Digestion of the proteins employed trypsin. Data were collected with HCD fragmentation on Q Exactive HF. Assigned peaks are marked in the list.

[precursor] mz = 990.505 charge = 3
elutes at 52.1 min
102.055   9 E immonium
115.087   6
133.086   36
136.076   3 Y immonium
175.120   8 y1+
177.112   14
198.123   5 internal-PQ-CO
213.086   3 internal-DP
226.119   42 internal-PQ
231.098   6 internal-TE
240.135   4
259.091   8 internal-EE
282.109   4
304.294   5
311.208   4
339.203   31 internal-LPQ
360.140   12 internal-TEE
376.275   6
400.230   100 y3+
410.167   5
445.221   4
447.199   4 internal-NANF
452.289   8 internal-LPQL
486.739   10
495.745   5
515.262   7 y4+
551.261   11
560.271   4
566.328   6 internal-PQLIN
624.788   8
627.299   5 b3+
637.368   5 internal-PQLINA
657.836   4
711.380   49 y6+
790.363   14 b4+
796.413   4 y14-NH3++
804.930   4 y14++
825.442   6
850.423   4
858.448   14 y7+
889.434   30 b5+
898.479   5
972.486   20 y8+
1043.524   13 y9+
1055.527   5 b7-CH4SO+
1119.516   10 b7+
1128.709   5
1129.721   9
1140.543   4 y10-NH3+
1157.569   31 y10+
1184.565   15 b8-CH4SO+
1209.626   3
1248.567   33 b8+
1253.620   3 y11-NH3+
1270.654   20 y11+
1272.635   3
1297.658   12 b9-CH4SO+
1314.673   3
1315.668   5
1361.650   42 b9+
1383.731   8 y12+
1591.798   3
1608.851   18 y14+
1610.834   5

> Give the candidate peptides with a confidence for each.
1. [TMT6plex]-M[Oxidation]YSYVTEELPQLINANFPVDPQR (prob. 99%)

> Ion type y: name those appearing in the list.
y1, y3, y4, y6, y7, y8, y9, y10, y11, y12 and y14.

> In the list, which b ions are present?
b3, b4, b5, b7, b8 and b9.